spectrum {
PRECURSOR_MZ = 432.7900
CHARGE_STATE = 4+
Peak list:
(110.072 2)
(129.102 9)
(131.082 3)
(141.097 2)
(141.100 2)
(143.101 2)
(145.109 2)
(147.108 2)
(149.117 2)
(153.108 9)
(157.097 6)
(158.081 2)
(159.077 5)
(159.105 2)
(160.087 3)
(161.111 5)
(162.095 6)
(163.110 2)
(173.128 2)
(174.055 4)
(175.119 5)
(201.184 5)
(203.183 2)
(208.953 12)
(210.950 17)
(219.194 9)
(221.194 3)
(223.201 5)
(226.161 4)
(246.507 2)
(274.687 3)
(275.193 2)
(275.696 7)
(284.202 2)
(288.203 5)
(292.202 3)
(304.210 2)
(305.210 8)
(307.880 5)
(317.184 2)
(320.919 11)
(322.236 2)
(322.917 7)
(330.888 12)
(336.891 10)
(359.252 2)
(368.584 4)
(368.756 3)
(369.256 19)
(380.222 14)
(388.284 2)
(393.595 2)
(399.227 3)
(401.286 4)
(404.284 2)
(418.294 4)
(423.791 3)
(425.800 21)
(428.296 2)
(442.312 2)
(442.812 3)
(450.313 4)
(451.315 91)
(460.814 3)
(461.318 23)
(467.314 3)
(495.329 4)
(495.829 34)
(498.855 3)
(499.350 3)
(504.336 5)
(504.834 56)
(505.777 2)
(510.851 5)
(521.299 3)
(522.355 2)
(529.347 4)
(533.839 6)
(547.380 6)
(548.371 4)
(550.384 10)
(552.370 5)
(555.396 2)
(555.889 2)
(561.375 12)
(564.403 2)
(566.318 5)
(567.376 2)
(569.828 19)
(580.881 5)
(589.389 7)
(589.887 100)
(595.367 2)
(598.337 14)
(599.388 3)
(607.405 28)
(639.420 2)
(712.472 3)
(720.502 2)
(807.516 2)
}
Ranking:
- (itraq8)-K(itraq8)LASLGVK(itraq8) 99%
Modifications: an iTRAQ 8-plex tag on the N-terminus, an iTRAQ 8-plex tag on K1 and an iTRAQ 8-plex tag on K8 | Calculated mass: 1727.1437 Da | Bonds covered: 7 of 7 | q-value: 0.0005 | Protein: UTP-monosaccharide-1-phosphate uridylyltransferase (PHATRDRAFT_23639, B7GCG1) | Position in protein: 562-569 | Measured neutral mass: 1727.131 Da | Residues whose order the peaks leave open: none
Peak annotations: {"int(GV-CO)": 129.102, "int(AS-CO)": 131.082, "int(GV)": 157.097, "int(AS)": 159.077, "y1++": 226.161, "y2++": 275.696, "intact tag": 305.210, "b1++": 369.256, "b2++": 425.800, "y1": 451.315, "b3++": 461.318, "b4-H2O++": 495.829, "b4++": 504.834, "y2": 550.384, "b5-H2O++": 552.370, "b5++": 561.375, "b6-H2O++": 580.881, "b6++": 589.887, "y3": 607.405, "b7++": 639.420, "y5": 807.516}

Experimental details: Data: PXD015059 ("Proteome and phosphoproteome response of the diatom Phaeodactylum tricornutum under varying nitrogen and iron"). The sample material stems from Phaeodactylum tricornutum. The sample: material: cells. Digestion of the proteins employed trypsin. Recorded on LTQ Orbitrap Velos.